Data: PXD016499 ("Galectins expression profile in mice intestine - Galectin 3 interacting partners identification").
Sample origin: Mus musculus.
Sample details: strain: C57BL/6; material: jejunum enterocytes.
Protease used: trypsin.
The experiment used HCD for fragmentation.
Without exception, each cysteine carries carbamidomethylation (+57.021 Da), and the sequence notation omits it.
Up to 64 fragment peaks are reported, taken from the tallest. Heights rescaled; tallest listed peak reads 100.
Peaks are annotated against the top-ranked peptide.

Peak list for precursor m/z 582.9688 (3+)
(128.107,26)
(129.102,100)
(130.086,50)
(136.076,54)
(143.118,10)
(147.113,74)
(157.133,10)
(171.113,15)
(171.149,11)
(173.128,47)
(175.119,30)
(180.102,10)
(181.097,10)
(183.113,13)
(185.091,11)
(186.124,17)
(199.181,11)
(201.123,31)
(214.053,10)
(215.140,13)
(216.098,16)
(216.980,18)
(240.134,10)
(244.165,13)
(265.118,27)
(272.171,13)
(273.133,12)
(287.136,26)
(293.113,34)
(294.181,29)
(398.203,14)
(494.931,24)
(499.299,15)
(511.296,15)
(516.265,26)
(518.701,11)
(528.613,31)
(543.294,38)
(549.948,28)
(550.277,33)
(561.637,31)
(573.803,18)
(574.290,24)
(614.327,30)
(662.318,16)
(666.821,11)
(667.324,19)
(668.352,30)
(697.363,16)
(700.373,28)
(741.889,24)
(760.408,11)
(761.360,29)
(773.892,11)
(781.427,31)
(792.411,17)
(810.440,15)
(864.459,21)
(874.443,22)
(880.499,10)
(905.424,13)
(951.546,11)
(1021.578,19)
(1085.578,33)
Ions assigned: 147.113 = y1, 294.181 = y2, 1085.578 = y9, 543.294 = y9++, 700.373 = y12++, 773.892 = y13++, 516.265 = y13+++, 549.948 = y14+++, 201.123 = b2, 662.318 = b6, 129.102 = y1-H2O, 130.086 = y1-NH3, 874.443 = y7-NH3, 1021.578 = y9-CH4SO, 511.296 = y9-CH4SO++, 741.889 = y13-CH4SO++, 183.113 = b2-H2O, 173.128 = a2, 561.637 = parent-CH4SO+++, 550.277 = y14+++ 13C
Proposed sequence: VTM[+15.9949]GKEPPHLM[+15.9949]SIFK
Estimated probability: 0.90
Modified residues: oxidation on M3 and oxidation on M11; Mass error: +0.1 ppm; Cleavages seen: 6 of 14; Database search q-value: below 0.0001; From protein: Villin-1 (Vil1, Q62468)